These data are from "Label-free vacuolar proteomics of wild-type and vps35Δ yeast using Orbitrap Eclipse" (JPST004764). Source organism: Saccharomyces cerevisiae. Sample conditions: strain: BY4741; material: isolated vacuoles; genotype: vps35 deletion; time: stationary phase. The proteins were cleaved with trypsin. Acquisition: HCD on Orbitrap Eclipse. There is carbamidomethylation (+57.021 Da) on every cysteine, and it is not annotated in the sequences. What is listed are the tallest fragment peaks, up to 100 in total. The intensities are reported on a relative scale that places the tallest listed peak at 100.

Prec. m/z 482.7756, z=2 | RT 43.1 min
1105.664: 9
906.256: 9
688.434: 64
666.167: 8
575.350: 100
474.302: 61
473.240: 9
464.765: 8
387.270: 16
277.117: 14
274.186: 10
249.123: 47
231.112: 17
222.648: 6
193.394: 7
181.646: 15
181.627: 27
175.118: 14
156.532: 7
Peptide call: EFLTSLVR
How sure: almost certain
Competing matches: n/a
PTMs: none
Calculated monoisotopic mass: 963.5389 Da
Backbone bonds with an ion: 6 of 7
Protein's organism: Saccharomyces cerevisiae
Neutral mass: 963.537 Da
Peak assignments:
y(1)	175.118
a(2)	249.123
y(2)	274.186
b(2)	277.117
y(3)	387.270
b(4)-H2O	473.240
y(4)	474.302
y(5)	575.350
y(6)	688.434